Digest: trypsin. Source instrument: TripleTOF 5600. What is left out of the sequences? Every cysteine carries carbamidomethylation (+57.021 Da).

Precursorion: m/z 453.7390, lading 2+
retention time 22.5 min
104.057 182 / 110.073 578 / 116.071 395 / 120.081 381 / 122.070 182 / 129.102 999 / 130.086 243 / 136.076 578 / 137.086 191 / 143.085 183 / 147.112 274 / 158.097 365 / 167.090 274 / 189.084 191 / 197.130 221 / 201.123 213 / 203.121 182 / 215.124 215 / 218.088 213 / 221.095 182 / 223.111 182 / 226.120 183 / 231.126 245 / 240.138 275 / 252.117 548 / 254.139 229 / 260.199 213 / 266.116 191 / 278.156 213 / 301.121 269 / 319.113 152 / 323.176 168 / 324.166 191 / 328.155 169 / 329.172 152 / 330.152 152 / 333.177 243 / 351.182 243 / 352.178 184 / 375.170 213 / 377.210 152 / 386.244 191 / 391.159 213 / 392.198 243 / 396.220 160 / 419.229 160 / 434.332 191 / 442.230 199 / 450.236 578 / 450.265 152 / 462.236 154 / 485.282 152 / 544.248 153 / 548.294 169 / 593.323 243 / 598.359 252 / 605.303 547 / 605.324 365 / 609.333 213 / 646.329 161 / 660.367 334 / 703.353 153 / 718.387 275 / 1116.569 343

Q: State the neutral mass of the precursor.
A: It is 905.463 Da, since (m/z − 1.00728) × 2 gives that value.

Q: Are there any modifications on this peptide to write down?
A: Nope.

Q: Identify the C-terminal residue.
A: K (lysine).

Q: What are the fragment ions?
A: {"y1": 147.112, "y2": 278.156, "y3": 392.198, "y5": 548.294, "y6": 605.303, "y7": 718.387, "b2": 189.084, "y1-H2O": 129.102, "y1-NH3": 130.086, "y3-NH3": 375.170, "y7-NH3++": 351.182}

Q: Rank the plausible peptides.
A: STLGGVNMK (very high, 99%)

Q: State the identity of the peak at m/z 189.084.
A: The peak at m/z 189.084 is assigned to b2, which represents the first 2 residues (ST), charge 1+.

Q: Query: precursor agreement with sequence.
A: The error is -0.7 ppm relative to the theoretical m/z of 453.7393.

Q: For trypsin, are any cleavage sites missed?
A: Zero missed sites.

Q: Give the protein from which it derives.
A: Testicular spindle-associated protein SHCBP1L (Shcbp1l, Q3TTP0), residues 548 to 556.